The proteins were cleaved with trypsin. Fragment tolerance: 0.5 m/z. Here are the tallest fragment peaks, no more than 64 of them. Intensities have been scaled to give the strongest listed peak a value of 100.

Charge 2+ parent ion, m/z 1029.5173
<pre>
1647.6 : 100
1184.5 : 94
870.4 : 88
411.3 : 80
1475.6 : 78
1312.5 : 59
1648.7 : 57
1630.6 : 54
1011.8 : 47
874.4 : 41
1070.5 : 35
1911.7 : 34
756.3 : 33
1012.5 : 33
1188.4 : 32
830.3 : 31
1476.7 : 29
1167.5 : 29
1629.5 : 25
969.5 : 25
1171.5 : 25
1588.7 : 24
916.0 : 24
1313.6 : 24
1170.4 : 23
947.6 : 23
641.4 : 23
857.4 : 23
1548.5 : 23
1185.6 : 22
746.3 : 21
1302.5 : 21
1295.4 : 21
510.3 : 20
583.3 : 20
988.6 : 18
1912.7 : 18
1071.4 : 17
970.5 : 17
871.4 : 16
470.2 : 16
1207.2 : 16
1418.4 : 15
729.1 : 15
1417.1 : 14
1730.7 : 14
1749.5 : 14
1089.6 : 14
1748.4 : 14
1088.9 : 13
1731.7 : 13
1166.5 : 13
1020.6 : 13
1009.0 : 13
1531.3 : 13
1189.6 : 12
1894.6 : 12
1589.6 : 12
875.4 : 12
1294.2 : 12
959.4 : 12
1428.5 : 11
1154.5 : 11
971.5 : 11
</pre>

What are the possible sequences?
INIELYQNTVNDMVTYK (0.99)

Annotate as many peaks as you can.
411.3 [y3]; 510.3 [y4]; 641.4 [y5]; 756.3 [y6]; 870.4 [y7]; 969.5 [y8]; 1070.5 [y9]; 1184.5 [y10]; 1312.5 [y11]; 1475.6 [y12]; 1588.7 [y13]; 916.0 [y15++]; 470.2 [b4]; 583.3 [b5]; 746.3 [b6]; 874.4 [b7]; 988.6 [b8]; 1089.6 [b9]; 1188.4 [b10]; 1302.5 [b11]; 1548.5 [b13]; 1647.6 [b14]; 1911.7 [b16]; 1166.5 [y10-H2O]; 1167.5 [y10-NH3]; 857.4 [b7-NH3]; 1170.4 [b10-H2O]; 1171.5 [b10-NH3]; 1630.6 [b14-NH3]; 1730.7 [b15-H2O]; 1020.6 [precursor-H2O++]; 871.4 [y7 M+1]; 875.4 [b7 M+1]; 1185.6 [y10 M+1]; 1313.6 [y11 M+1]; 1476.7 [y12 M+1]; 1589.6 [y13 M+1]; 1648.7 [b14 M+1]; 1912.7 [b16 M+1]

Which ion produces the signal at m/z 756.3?
The m/z 756.3 peak is y6, meaning the last 6 residues (DMVTYK), charge 1+.

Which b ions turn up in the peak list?
b4, b5, b6, b7, b8, b9, b10, b11, b13, b14 and b16.